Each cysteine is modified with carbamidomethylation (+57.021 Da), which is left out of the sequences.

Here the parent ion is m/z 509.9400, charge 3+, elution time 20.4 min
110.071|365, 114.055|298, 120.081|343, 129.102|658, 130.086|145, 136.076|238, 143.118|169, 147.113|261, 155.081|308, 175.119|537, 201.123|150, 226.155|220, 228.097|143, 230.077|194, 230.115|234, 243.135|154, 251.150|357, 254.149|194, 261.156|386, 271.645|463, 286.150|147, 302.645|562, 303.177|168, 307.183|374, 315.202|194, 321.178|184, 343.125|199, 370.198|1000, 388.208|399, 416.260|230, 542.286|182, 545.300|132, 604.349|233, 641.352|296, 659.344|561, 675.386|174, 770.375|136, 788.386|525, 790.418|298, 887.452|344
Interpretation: HLHPGVVENELQR
Assignment confidence: very high
Precursor error: +1.8 ppm | Share of listed intensity explained: 55% | Cleavages seen: 11 of 12 | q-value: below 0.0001 | Source protein: SLIT and NTRK protein 5 (EmuJ_000485000, A0A068Y5M8) | Species: Echinococcus multilocularis | Residues the ladder does not order: H1-L2
Annotation:
175.119 y1
303.177 y2
416.260 y3
545.300 y4
659.344 y5
788.386 y6
887.452 y7
251.150 b2
388.208 b3
243.135 b4^2
542.286 b5
271.645 b5^2
641.352 b6
321.178 b6^2
286.150 y2-NH3
770.375 y6-H2O
370.198 b3-H2O
155.081 int(PG)
254.149 int(PGV)
110.071 Imm-H

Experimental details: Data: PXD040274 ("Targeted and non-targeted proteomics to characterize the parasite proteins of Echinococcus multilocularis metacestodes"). organism=Echinococcus multilocularis. The study characterises the proteome of in vitro grown Echinococcus multilocularis metacestodes, comparing vesicle tissue, vesicle fluid and conditioned culture medium, plus vesicle fluid from infected mice, and uses targeted proteomics to follow uptake of HA-tagged antigen B subunits. Digestion of the proteins employed trypsin. Peptides were fragmented with HCD.